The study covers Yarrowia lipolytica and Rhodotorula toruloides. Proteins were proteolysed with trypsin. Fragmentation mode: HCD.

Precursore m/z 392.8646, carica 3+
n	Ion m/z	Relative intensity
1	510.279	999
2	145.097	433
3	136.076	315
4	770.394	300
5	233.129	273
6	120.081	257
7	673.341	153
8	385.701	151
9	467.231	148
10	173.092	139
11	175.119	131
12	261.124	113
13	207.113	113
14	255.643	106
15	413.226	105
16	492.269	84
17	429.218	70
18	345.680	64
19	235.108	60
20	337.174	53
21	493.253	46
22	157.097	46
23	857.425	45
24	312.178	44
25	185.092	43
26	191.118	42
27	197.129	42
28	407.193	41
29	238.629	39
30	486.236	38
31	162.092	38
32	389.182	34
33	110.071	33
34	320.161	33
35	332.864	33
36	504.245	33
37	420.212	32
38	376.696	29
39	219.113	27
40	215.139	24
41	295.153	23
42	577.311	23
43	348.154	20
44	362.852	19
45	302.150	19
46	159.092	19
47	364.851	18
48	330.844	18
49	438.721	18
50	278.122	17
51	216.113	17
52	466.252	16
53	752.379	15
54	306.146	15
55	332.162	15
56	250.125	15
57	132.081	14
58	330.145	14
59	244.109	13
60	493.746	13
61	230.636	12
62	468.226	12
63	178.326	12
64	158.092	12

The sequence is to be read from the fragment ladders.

The precursor is at m/z 392.8646, its charge is 3+, and its neutral mass is 1175.572 Da.

y series, read from the C-terminus, beginning at water plus a proton (19.018):
y1 175.119: +156.101 = R
y2 312.178: +137.059 = H
y3 413.226: +101.048 = T
y4 510.279: +97.053 = P
y5 673.341: +163.062 = Y
y6 770.394: +97.053 = P
y7 857.425: +87.031 = S
Between the last y ion and the whole peptide (MH+): 319.15 = a gap that could be R + Y

b ladder, starting at 1.007 for a proton, read from the N-terminus:
b2 173.092: +172.085 = a gap that could be A + T
b3 320.161: +147.069 = F
b4 407.193: +87.032 = S
b5 504.245: +97.052 = P

Combined: (172.085 Da)FSPYPTHR. These steps give only the mass of each gap.

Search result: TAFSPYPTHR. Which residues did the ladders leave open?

Gap 172.085 -> TA (172.085)
Calculated mass 1175.572 Da; observed 1175.572 Da.

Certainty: high
Assignments: 175.12 -> y1 | 312.18 -> y2 | 413.23 -> y3 | 510.28 -> y4 | 255.64 -> y4^2 | 673.34 -> y5 | 337.17 -> y5^2 | 770.39 -> y6 | 385.70 -> y6^2 | 857.43 -> y7 | 429.22 -> y7^2 | 173.09 -> b2 | 320.16 -> b3 | 407.19 -> b4 | 504.25 -> b5 | 158.09 -> y1-NH3 | 295.15 -> y2-NH3 | 492.27 -> y4-H2O | 493.25 -> y4-NH3 | 752.38 -> y6-H2O | 376.70 -> y6-H2O^2 | 420.21 -> y7-H2O^2 | 493.75 -> y8-H2O^2 | 302.15 -> b3-H2O | 389.18 -> b4-H2O | 486.24 -> b5-H2O | 145.10 -> a2 | 157.10 -> int. SP-CO | 185.09 -> int. SP | 191.12 -> int. AF-CO | 207.11 -> int. FS-CO | 219.11 -> int. AF | 233.13 -> int. PY-CO | 235.11 -> int. FS | 261.12 -> int. PY | 306.15 -> int. AFS | 330.15 -> int. SPY-H2O | 332.16 -> int. FSP | 348.15 -> int. SPY | 110.07 -> imm H | 120.08 -> imm F | 136.08 -> imm Y